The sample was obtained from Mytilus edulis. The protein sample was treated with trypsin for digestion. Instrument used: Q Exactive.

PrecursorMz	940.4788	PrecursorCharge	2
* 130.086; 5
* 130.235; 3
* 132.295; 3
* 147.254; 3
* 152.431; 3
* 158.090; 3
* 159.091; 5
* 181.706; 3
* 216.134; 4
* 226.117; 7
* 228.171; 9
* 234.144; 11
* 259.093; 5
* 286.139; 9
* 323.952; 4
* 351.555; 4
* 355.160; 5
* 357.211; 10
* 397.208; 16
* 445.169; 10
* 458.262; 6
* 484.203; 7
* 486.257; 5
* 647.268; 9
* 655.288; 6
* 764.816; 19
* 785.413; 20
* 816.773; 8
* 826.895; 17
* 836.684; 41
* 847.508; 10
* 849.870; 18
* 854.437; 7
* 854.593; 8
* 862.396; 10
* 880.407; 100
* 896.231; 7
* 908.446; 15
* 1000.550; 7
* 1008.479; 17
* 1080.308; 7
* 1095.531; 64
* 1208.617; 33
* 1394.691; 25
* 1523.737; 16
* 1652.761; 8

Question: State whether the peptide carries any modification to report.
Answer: The answer is no.

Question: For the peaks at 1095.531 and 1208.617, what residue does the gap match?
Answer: Gap of 113.086 observed, consistent with residue mass 113.084 for leucine or isoleucine (L/I).

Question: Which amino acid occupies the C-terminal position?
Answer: The residue is lysine (K).

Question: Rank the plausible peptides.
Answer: VKEEWISKPQEEYSK
Confidence: 0.99
Not ruled out: none close

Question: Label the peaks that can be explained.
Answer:
| m/z | ion |
|---|---|
| 130.086 | y1-NH3 |
| 159.091 | imm(W) |
| 216.134 | y2-H2O |
| 226.117 | internal PQ |
| 228.171 | b2 |
| 234.144 | y2 |
| 259.093 | internal EE |
| 355.160 | internal PQE |
| 357.211 | b3 |
| 397.208 | y3 |
| 445.169 | internal EEW |
| 458.262 | a4 |
| 484.203 | internal PQEE |
| 486.257 | b4 |
| 647.268 | internal PQEEY |
| 655.288 | y5 |
| 785.413 | b6 |
| 826.895 | y13(2+) |
| 854.437 | b7-H2O |
| 862.396 | y7-H2O |
| 880.407 | y7 |
| 1000.550 | b8 |
| 1095.531 | y9 |
| 1208.617 | y10 |
| 1394.691 | y11 |
| 1523.737 | y12 |
| 1652.761 | y13 |